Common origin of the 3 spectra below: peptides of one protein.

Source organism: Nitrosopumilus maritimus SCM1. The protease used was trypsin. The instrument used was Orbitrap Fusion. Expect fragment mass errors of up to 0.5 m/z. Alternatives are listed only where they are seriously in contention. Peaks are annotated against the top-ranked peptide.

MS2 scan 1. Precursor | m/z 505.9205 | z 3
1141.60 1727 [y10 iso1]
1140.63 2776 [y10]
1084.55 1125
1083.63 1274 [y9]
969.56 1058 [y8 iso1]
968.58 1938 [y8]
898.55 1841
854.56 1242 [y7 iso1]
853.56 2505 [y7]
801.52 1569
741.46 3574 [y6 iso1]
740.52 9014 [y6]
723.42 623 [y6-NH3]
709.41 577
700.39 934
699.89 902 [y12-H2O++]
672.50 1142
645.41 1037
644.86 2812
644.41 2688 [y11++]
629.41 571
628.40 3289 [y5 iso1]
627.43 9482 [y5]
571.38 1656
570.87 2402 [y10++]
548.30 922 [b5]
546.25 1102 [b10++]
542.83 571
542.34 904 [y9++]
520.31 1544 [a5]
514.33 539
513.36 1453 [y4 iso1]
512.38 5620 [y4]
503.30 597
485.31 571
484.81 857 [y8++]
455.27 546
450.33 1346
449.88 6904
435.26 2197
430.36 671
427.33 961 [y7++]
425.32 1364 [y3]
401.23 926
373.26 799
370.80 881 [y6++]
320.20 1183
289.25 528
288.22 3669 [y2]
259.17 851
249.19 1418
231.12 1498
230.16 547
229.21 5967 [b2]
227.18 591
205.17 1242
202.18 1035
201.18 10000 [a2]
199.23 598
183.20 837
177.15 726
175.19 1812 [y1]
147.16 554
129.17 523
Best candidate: VEFGDDLLDSHLR 99%

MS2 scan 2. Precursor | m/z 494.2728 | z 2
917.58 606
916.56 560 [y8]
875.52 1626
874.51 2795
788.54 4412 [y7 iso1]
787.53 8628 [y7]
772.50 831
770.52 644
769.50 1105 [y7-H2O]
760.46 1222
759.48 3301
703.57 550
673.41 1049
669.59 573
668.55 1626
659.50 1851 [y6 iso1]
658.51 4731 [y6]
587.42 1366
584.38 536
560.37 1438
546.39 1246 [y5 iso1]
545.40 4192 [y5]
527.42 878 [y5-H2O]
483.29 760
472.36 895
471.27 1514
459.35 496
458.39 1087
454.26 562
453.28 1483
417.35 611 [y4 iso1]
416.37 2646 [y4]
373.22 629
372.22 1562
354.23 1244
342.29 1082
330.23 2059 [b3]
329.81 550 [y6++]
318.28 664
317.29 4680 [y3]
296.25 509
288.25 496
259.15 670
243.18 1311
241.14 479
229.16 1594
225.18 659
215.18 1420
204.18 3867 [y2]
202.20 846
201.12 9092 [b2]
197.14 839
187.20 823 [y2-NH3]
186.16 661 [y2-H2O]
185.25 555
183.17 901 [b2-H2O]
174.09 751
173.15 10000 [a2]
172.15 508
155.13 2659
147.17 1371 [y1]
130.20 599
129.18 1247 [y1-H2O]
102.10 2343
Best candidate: AEEIEVLGK 99%

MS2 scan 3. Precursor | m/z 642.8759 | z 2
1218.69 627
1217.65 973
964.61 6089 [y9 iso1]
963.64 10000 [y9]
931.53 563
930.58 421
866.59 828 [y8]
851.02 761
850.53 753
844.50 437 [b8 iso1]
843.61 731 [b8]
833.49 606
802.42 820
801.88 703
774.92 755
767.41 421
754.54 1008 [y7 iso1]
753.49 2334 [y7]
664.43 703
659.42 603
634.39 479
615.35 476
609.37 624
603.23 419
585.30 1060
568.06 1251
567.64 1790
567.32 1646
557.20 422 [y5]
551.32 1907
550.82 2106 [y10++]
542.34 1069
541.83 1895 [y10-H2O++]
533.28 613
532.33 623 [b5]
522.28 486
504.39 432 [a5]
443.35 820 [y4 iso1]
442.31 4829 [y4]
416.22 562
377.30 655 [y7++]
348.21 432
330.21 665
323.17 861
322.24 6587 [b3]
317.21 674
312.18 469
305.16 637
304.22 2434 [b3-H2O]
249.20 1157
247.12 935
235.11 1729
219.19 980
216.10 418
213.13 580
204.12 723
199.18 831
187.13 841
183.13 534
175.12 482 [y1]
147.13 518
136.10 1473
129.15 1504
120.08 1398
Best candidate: AIHPLPVDPIGR 99%

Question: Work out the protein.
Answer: Aspartate--tRNA ligase (aspS, A9A4I4).

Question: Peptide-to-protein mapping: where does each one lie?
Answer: AEEIEVLGK (89-97), AIHPLPVDPIGR (98-109), VEFGDDLLDSHLR (294-306).

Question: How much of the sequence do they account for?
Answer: 34 out of 428 residues (8%).